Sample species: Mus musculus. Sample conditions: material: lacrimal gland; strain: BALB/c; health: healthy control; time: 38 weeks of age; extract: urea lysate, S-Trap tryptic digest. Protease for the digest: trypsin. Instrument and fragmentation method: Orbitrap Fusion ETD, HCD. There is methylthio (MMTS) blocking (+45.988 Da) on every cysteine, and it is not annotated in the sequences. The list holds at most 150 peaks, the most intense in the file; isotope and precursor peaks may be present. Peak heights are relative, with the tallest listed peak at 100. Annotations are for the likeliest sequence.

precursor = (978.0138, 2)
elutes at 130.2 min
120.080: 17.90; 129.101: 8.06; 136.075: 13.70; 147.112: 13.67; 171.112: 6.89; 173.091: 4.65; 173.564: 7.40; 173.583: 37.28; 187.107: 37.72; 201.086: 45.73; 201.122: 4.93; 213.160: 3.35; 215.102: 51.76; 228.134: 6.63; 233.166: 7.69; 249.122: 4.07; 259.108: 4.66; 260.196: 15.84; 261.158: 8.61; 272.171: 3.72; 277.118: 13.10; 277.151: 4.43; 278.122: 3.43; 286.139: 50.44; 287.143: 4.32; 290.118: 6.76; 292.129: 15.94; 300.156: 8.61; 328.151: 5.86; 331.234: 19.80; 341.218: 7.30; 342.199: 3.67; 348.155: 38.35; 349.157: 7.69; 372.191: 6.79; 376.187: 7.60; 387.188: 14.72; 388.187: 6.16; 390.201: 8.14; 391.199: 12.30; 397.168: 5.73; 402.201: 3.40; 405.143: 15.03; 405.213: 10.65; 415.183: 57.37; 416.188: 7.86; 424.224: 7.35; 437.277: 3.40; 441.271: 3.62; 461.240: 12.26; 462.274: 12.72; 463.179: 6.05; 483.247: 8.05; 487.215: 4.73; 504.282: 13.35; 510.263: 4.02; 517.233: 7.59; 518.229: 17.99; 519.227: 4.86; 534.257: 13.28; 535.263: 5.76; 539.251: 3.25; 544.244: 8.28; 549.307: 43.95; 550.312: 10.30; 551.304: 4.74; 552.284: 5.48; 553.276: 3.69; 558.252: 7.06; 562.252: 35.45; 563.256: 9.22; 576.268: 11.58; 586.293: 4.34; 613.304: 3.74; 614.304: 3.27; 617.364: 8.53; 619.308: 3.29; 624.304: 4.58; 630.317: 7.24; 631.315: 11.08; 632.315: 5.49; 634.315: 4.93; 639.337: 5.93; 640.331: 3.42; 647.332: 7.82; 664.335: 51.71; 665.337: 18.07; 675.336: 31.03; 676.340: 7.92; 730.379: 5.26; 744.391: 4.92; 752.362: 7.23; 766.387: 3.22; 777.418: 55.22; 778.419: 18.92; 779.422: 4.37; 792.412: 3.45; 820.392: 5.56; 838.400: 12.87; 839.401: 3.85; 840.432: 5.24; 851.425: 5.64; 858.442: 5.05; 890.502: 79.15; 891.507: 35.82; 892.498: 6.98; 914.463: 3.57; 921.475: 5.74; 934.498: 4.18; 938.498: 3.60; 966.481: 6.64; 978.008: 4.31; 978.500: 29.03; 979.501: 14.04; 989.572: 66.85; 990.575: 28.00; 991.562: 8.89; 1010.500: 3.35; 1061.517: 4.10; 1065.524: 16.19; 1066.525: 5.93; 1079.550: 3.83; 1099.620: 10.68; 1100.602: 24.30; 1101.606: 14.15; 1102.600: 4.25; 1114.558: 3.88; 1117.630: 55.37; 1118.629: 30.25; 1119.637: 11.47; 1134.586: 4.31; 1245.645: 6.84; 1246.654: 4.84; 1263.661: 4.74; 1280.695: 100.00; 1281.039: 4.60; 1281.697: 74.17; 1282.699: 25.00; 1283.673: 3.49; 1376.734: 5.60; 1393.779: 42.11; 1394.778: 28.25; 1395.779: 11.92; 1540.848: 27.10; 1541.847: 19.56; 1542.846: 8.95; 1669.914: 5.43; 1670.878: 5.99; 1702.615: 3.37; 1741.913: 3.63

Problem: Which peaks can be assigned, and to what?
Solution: F immonium at 120.080, y1-H2O+ at 129.101, Y immonium at 136.075, y1+ at 147.112, VA internal at 171.112, AE-CO internal at 173.091, a2+ at 187.107, AE internal at 201.086, VL internal at 213.160, b2+ at 215.102, QV internal at 228.134, FL-CO internal at 233.166, EF-CO internal at 249.122, EF-H2O internal at 259.108, y2+ at 260.196, FL internal at 261.158, EF internal at 277.118, EF internal isotope at 278.122, b3+ at 286.139, b3+ isotope at 287.143, SMA internal at 290.118, YQ internal at 292.129, VAE internal at 300.156, y3+ at 331.234, QVL internal at 341.218, AEF internal at 348.155, AEF internal isotope at 349.157, EFL-H2O internal at 372.191, a4+ at 387.188, a4+ isotope at 388.187, EFL internal at 390.201, YQV internal at 391.199, b4-H2O+ at 397.168, DSMA internal at 405.143, LYQ internal at 405.213, b4+ at 415.183, b4+ isotope at 416.188, FLY internal at 424.224, VLID internal at 441.271, AEFL internal at 461.240, y4+ at 462.274, LYQV internal at 504.282, a5+ at 534.257, a5+ isotope at 535.263, b5-H2O+ at 544.244, y5+ at 549.307, y5+ isotope at 550.312, FLYQ internal at 552.284, b5+ at 562.252, b5+ isotope at 563.256, y6+ at 664.335, y6+ isotope at 665.337, b6+ at 675.336, b6+ isotope at 676.340, y7+ at 777.418, y7+ isotope at 778.419, y7+ 2nd isotope at 779.422, b7-H2O+ at 820.392, b7+ at 838.400, b7+ isotope at 839.401, y8+ at 890.502, y8+ isotope at 891.507, p++ at 978.008, y9+ at 989.572, y9+ isotope at 990.575, b9+ at 1065.524, b9+ isotope at 1066.525, y10-H2O+ at 1099.620, y10-NH3+ at 1100.602, y10-NH3+ isotope at 1101.606, y10+ at 1117.630, y10+ isotope at 1118.629, y10+ 2nd isotope at 1119.637, y11-NH3+ at 1263.661, y11+ at 1280.695, y11+ isotope at 1281.697, y11+ 2nd isotope at 1282.699, y12+ at 1393.779, y12+ isotope at 1394.778, y12+ 2nd isotope at 1395.779, y13+ at 1540.848, y13+ isotope at 1541.847, y13+ 2nd isotope at 1542.846

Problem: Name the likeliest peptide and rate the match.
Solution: DVAEFLYQVLIDSMALK
Conf.: 99%

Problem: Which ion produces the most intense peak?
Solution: The peak at m/z 1280.695 belongs to y11+, i.e. the last 11 residues (YQVLIDSMALK), charge 1+.

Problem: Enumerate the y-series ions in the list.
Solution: y1, y2, y3, y4, y5, y6, y7, y8, y9, y10, y11, y12 and y13.